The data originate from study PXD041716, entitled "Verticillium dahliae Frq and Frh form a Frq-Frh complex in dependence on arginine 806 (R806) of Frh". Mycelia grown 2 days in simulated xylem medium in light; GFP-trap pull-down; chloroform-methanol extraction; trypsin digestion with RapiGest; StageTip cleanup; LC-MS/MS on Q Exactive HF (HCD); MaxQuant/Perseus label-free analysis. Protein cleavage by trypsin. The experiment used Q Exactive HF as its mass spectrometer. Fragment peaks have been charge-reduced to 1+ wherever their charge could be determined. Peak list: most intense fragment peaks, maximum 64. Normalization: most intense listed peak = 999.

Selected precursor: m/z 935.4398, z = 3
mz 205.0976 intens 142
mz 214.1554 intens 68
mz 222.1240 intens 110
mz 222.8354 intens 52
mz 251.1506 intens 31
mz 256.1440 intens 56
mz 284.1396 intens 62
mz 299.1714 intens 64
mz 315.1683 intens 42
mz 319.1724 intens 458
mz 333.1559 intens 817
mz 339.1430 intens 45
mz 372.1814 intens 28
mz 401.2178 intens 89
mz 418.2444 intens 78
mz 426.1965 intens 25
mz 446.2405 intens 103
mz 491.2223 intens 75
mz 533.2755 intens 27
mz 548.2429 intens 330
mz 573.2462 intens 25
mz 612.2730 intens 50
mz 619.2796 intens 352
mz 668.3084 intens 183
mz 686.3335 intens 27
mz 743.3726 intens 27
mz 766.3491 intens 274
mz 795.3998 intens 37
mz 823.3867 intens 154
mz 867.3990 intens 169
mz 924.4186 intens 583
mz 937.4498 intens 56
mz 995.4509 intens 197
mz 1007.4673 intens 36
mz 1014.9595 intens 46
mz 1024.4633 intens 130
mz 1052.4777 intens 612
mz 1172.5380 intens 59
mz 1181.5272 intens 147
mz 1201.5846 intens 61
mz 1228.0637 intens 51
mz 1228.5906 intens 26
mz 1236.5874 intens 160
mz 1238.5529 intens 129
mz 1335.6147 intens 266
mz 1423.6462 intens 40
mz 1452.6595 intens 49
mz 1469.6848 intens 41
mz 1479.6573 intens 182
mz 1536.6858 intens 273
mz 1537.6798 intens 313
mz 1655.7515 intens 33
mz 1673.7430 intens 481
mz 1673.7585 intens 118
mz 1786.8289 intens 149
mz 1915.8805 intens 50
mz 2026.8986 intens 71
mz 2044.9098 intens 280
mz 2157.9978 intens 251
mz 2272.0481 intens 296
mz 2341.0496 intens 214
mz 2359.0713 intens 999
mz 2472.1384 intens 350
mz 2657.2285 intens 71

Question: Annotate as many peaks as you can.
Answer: y3 +GSR 319.1724, y5 +GD 491.2223, y6 +G 548.2429, y7 +A 619.2796, y8 +F 766.3491, y9 +T 867.3990, y10 +G 924.4186, y11 +A 995.4509, y12 +G 1052.4777, y13 +W 1238.5529, y14 +P 1335.6147, y14++ 668.3084, y16 +GS 1479.6573, y17 +G 1536.6858, y18 +H 1673.7430, y19 +I 1786.8289, y20 +E 1915.8805, y21 +E 2044.9098, y22 +L 2157.9978, y23 +N 2272.0481, y24 +S 2359.0713, y25 +L 2472.1384, y25++ 1236.5874, y27 +GQ 2657.2285, b2 +FG 205.0976, b3 +Q 333.1559, b4 +L 446.2405, b5 +S 533.2755, y21-H2O 2026.8986, y24-H2O 2341.0496, y25-NH3++ 1228.0637, b7-NH3 743.3726, a4 418.2444, int. IH 251.1506, int. PW-CO 256.1440, int. PW 284.1396, int. GQL 299.1714, int. LSN 315.1683, int. HGGS 339.1430, y17 isotope 1537.6798

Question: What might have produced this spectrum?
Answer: FGQLSNLEEIHGGSPWGAGTFAGGDGSR
Reliability: near certain, 99%

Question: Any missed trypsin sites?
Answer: It has none.

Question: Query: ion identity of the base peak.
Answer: That's y24 at m/z 2359.0713, in other words the last 24 residues (SNLEEIHGGSPWGAGTFAGGDGSR), charge 1+.

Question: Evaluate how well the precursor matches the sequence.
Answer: Error +0.9 ppm vs. calculated m/z 935.4389.